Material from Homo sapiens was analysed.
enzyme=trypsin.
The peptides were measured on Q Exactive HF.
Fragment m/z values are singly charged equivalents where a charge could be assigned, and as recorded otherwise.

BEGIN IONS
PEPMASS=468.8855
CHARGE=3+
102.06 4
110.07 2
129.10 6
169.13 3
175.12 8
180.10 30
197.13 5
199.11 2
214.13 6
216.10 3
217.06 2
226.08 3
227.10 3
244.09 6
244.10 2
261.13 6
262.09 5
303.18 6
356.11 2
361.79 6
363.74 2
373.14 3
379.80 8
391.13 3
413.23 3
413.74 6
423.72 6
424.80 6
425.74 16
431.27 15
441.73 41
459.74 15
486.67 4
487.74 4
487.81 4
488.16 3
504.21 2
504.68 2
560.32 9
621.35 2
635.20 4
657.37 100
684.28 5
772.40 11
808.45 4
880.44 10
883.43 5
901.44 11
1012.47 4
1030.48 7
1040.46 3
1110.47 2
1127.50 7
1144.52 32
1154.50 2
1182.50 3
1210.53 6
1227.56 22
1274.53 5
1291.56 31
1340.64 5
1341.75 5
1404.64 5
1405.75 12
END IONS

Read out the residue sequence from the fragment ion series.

The precursor, m/z 468.8855 with charge state 3+, has neutral mass 1403.635 Da.

The y-ion series, read from the C-terminus, with a start of 19.018 (water plus a proton):
y1 175.12: +156.10 = R
y2 303.18: +128.06 = Q
y3 431.27: +128.09 = K
y4 560.32: +129.05 = E
y5 657.37: +97.05 = P
y6 772.40: +115.03 = D
y7 901.44: +129.04 = E
y8 1030.48: +129.04 = E
y9 1144.52: +114.04 = N
y10 1291.56: +147.04 = M(+15.99)
Interval from the last y ion to the full peptide (MH+): 113.08 = L/I

Beginning at a proton (1.007), read the b ions from the N-terminus:
b2 261.13: +260.12 = a gap consistent with L/I + M(+15.99), or P + Y
b4 504.21: +243.08 = a gap consistent with D + Q, or E + N

Match: IM(ox)NEEDPEKQR, calculated mass 1403.635 Da. The mass differences alone cannot distinguish L from I.

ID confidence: 99%
Explained peaks:
102.06 → immonium E
175.12 → y(1)
197.13 → b(2)-CH4SO
199.11 → int. PE-CO
216.10 → int. NE-CO
226.08 → int. NE-H2O
227.10 → int. PE
244.09 → int. NE
261.13 → b(2)
262.09 → int. M(ox)N
303.18 → y(2)
373.14 → int. NEE
391.13 → int. M(ox)NE
431.27 → y(3)
488.16 → int. NEED
504.21 → b(4)
560.32 → y(4)
657.37 → y(5)
684.28 → b(6)-CH4SO
772.40 → y(6)
883.43 → y(7)-H2O
901.44 → y(7)
1012.47 → y(8)-H2O
1030.48 → y(8)
1127.50 → y(9)-NH3
1144.52 → y(9)
1227.56 → y(10)-CH4SO
1274.53 → y(10)-NH3
1291.56 → y(10)
1404.64 → p